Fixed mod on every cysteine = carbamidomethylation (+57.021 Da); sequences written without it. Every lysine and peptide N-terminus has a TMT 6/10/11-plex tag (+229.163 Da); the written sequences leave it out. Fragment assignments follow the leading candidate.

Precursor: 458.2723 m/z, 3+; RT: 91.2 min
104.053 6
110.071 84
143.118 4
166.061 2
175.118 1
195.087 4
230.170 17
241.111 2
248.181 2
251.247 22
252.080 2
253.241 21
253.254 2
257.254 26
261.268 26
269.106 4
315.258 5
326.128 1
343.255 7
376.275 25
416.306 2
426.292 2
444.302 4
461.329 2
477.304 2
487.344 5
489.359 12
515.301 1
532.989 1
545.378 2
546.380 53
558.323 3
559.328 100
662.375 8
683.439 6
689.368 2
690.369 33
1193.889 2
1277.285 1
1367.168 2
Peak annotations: {"y(1) +K": 376.28, "y(2) +I": 489.36, "y(3) +G": 546.38, "y(4) +H": 683.44, "b(1) +L": 343.26, "b(2) +T": 444.30, "b(3) +D": 559.33, "b(4) +M": 690.37, "b(2)-H2O": 426.29, "a(1)": 315.26, "a(2)": 416.31, "a(4)": 662.38, "internal HG": 195.09, "internal MH-CO": 241.11, "internal MH": 269.11, "internal MHG": 326.13, "Imm-M": 104.05, "Imm-H": 110.07, "tag ion": 230.17}
Best hit: LTDMHGIK
Estimated confidence: 99%
Mods: only the fixed ones | Monoisotopic mass: 1371.7950 Da | Share of listed intensity explained: 74% | Cleavages seen: 7 of 7 | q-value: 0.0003 | From protein: 3'(2'),5'-bisphosphate nucleotidase 1 (MGAL_10B044150, A0A8B6HIA5) | Position in protein: 151-158 | Taxon: Mytilus galloprovincialis | Neutral mass: 1371.795 Da | Order taken from the database: none

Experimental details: Source species: Mytilus galloprovincialis. Conditions of this sample: run type: fraction series; material: gills; mixed conditions: control, solvent control (acetone) and TDCPP 10 µg/L at 7 and 28 days; extract: high pH reversed-phase peptide fraction; fraction: fraction 6. The protease here was trypsin. Instrument | LTQ Orbitrap Elite.